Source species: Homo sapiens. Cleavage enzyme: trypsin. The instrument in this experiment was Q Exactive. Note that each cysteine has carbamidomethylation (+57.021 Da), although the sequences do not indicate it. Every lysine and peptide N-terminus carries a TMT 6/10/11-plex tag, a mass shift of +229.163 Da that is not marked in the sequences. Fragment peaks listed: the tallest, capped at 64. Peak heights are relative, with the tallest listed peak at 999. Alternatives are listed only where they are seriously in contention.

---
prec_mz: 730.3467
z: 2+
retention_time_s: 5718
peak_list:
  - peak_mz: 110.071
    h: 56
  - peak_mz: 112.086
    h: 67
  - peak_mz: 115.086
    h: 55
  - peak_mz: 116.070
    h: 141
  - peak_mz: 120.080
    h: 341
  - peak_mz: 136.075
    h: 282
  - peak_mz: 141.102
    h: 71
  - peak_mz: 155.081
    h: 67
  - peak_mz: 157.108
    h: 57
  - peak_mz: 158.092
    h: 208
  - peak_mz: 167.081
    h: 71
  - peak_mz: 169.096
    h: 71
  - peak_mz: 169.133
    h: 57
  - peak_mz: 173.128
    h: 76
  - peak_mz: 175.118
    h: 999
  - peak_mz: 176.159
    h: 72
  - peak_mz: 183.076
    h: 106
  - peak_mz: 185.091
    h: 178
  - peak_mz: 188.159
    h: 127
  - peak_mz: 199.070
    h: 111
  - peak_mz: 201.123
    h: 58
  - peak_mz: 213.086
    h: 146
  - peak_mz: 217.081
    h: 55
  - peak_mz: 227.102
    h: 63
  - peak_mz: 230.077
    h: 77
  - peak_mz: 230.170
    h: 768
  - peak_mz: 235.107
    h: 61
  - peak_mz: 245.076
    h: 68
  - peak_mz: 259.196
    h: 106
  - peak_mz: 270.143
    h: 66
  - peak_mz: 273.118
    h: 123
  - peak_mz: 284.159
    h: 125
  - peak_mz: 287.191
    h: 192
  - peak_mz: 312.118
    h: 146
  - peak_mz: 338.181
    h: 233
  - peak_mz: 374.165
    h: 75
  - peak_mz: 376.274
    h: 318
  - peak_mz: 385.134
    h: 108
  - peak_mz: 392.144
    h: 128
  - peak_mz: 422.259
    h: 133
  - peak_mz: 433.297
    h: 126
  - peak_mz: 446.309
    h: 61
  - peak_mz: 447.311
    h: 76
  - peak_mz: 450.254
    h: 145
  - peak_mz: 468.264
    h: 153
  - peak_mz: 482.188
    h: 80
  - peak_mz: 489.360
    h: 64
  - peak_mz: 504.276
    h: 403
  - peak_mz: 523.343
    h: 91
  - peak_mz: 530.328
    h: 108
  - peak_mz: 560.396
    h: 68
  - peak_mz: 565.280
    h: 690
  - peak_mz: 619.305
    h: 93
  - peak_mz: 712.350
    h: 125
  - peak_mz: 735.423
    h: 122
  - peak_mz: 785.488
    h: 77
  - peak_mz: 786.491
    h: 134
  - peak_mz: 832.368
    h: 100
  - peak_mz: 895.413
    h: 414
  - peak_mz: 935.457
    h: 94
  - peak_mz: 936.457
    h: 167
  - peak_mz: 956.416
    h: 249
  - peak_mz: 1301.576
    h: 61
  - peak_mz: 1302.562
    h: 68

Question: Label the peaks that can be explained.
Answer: y1 175.12, intact tag 230.17, b3 565.28, y7 895.41, y4 504.28, immonium F 120.08, immonium Y 136.08, b6 956.42, y1-NH3 158.09, b1 287.19, b2 450.25, a2 422.26, internal N(deam)FE 392.14, b4 712.35, y2-NH3 273.12, internal TD-H2O 199.07, a1 259.20, y5 619.31, y3-NH3 374.17, internal ED 245.08, immonium R-NH3 112.09, y1-H2O 157.11, internal TD 217.08

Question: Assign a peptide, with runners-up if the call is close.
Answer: GYN(deam)FEDLTDR
Conf.: very high, 99%
Alternatives: none in contention

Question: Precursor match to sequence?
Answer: With a calculated m/z of 730.3488, the error comes to -2.8 ppm.

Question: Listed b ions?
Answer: b1, b2, b3, b4 and b6.

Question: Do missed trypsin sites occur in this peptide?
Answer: Zero.